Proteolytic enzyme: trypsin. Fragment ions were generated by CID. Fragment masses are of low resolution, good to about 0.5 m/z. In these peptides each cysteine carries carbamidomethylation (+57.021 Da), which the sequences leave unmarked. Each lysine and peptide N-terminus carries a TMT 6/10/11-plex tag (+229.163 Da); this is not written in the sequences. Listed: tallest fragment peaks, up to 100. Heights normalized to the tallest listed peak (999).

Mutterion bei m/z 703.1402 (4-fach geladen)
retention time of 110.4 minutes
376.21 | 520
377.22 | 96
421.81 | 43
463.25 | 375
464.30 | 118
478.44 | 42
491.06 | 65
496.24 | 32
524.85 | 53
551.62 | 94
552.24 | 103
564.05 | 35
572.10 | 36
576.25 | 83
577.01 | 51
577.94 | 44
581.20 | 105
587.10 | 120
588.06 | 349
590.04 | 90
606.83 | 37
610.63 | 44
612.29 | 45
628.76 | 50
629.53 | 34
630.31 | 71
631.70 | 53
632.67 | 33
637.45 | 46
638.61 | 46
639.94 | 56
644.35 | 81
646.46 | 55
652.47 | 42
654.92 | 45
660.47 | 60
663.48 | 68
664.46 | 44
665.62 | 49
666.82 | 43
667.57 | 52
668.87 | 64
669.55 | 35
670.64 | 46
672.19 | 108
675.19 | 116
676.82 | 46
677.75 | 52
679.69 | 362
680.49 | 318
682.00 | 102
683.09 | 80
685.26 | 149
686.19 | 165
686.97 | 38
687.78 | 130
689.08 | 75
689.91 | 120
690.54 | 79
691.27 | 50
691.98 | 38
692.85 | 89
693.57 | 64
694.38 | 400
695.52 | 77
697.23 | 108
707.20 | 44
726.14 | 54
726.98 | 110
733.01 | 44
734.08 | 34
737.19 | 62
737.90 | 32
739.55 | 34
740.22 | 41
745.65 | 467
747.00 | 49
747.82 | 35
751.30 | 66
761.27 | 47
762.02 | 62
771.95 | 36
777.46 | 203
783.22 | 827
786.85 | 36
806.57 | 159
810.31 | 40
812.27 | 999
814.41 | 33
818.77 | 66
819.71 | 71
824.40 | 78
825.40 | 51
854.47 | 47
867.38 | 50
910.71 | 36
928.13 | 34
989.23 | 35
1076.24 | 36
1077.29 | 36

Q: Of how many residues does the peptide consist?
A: Peptide length = 22 residues.

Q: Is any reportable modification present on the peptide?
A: No, nothing to report.

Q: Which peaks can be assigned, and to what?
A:
* 376.21 = y1
* 463.25 = y2
* 576.25 = y3
* 745.65 = b5
* 679.69 = b11(2+)
* 377.22 = y1 iso1
* 464.30 = y2 iso1

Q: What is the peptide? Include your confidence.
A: LVATMPLFANADPNFVTAMLSK
Probability: 0.99